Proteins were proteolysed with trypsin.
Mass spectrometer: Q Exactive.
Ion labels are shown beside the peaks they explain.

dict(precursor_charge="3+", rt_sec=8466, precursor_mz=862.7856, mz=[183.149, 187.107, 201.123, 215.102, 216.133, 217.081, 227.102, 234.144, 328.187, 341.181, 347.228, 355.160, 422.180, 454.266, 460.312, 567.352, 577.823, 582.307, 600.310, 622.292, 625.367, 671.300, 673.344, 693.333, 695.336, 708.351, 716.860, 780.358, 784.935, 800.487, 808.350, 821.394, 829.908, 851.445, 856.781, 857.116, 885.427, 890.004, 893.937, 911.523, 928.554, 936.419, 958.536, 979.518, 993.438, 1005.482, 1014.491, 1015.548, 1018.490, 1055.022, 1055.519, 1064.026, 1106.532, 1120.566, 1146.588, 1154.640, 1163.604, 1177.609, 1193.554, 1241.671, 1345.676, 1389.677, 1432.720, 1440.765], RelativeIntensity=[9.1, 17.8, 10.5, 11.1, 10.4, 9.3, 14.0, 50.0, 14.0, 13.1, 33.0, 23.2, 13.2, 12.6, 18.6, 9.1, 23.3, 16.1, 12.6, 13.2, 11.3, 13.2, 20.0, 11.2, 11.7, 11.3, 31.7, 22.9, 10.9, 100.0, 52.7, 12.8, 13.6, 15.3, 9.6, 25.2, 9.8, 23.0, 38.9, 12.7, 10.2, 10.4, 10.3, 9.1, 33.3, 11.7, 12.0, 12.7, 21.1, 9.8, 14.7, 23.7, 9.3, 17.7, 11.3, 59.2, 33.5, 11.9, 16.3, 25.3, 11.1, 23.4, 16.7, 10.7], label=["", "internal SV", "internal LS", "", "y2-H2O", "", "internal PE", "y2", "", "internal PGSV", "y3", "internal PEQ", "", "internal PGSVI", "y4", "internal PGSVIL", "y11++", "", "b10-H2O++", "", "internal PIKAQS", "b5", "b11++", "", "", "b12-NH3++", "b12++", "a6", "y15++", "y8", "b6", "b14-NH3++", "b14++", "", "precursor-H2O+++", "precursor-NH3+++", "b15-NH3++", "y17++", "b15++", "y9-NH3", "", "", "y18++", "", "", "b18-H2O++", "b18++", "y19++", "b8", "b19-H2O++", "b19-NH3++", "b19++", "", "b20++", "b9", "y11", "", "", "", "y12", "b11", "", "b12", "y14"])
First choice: C[Pyro-carbamidomethyl]WVKNHPIKAQSPEQPGSVILSK (prob. 0.70)
Neutral mass: 2585.335 Da